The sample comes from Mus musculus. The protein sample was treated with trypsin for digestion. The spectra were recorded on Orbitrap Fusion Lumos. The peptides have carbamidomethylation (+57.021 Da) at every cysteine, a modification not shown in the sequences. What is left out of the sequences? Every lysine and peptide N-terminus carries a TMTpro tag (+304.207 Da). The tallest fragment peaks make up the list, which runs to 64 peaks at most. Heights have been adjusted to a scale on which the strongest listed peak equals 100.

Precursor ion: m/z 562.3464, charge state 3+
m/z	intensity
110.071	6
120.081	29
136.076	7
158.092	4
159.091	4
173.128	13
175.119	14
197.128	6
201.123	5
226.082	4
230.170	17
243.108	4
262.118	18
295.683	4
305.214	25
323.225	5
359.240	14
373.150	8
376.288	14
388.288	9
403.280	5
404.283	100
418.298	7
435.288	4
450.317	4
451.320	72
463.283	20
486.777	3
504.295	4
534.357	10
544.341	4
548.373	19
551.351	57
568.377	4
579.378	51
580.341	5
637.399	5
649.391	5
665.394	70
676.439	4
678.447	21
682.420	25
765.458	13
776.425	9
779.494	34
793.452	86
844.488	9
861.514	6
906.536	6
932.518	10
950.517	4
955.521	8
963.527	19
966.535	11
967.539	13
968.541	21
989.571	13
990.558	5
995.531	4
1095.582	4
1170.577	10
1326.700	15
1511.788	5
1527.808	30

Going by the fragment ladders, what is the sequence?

At charge 3+, a precursor m/z of 562.3464 gives a neutral mass of 1684.017 Da.

From the C-terminus, the y series, with water plus one proton (19.018) as its origin:
y1 451.320: +432.302 = K(+304.21)
y2 579.378: +128.058 = Q
y3 678.447: +99.069 = V
y4 779.494: +101.047 = T
The whole peptide (MH+) lies 905.53 above the last y ion, matching a stretch of undetermined residues

From the N-terminus, the b series, with one proton (1.007) as its origin:
b1 404.283: +403.276 = V with the terminal +304.21
b2 551.351: +147.068 = F
b3 665.394: +114.043 = N
b4 793.452: +128.058 = Q
b5 906.536: +113.084 = L/I

The matched sequence, VFNQITVQK, has a theoretical mass of 1684.017 Da. These steps cannot tell L from I.

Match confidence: firm
Identified fragments:
mz,ion
404.283,b1
793.452,b4
451.320,y1
665.394,b3
551.351,b2
579.378,y2
779.494,y4
120.081,Imm-F
305.214,intact tag
678.447,y3
262.118,int(FN)
376.288,a1
765.458,a4
173.128,int(TV-CO)
989.571,b6-H2O
776.425,b4-NH3
906.536,b5
201.123,int(TV)
637.399,a3
990.558,b6-NH3
243.108,int(NQ)
Likely also present: ERYPTFIDALR [z=3] - y1 175.119, y3 359.240, y8 932.518, y9 1095.582, b8 1326.700